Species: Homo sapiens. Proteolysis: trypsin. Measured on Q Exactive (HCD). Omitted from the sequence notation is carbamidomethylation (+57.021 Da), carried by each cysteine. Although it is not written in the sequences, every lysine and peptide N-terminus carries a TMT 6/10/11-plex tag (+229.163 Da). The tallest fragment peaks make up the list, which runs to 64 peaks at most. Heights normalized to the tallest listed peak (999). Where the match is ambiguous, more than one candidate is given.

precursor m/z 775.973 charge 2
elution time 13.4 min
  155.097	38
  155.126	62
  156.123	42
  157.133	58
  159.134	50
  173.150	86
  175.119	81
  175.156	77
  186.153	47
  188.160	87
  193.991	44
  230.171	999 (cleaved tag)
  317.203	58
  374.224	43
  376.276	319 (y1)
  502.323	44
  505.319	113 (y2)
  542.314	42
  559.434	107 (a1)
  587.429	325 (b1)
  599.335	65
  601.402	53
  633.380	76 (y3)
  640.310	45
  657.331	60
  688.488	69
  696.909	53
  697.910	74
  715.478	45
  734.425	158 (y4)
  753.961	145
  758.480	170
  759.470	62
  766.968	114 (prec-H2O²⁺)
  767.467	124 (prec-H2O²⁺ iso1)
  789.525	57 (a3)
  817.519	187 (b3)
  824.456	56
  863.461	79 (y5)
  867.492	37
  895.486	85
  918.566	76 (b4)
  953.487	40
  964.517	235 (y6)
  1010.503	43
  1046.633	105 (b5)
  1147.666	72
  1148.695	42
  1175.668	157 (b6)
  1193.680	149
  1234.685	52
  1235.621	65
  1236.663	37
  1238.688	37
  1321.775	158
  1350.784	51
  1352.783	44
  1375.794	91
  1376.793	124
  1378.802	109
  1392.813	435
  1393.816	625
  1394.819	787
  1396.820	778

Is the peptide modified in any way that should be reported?
Modifications to report: none.

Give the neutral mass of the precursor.
Result 1549.931 Da; calc: (m/z − 1.00728) × 2.

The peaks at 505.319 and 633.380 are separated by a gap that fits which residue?
The spacing of 128.061 matches glutamine (Q), whose residue mass is 128.059.

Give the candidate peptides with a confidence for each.
KTETQEK
Probability: 99%
Close rivals: n/a